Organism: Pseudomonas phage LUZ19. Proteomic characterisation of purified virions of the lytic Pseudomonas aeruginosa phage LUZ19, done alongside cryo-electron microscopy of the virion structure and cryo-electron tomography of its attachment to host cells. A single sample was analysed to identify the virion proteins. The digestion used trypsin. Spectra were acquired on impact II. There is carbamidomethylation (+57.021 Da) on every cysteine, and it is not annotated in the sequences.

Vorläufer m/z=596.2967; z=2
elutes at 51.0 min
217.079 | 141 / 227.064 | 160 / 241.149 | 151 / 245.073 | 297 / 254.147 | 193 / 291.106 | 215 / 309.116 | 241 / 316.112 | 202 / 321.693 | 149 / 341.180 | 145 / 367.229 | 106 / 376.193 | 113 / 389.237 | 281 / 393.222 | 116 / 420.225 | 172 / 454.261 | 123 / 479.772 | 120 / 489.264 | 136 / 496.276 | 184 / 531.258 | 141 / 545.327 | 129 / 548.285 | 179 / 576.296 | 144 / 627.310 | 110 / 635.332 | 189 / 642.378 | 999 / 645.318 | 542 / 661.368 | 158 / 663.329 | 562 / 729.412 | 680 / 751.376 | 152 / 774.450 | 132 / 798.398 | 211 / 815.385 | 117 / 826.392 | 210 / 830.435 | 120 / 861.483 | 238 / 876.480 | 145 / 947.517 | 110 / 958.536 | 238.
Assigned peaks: 642.378 (y6), 729.412 (y7), 245.073 (b2), 389.237 (y3), 316.112 (b3), 254.147 (int(PGV)), 496.276 (int(PGVLE)), 227.064 (b2-H2O), 321.693 (y6^2), 341.180 (int(SPGV)), 876.480 (y8), 217.079 (a2), 545.327 (y5), 947.517 (y9), 367.229 (int(PGVL))
ID: EDAFSPGVLEK (confidence 0.99)
Mods: none
Chemical formula: C53H82N12O19
Calculated mass: 1190.5819 Da
Error: -2.6 ppm
Organism: Pseudomonas phage
Neutral mass: 1190.579 Da
Cleavage: one end was not made by the enzyme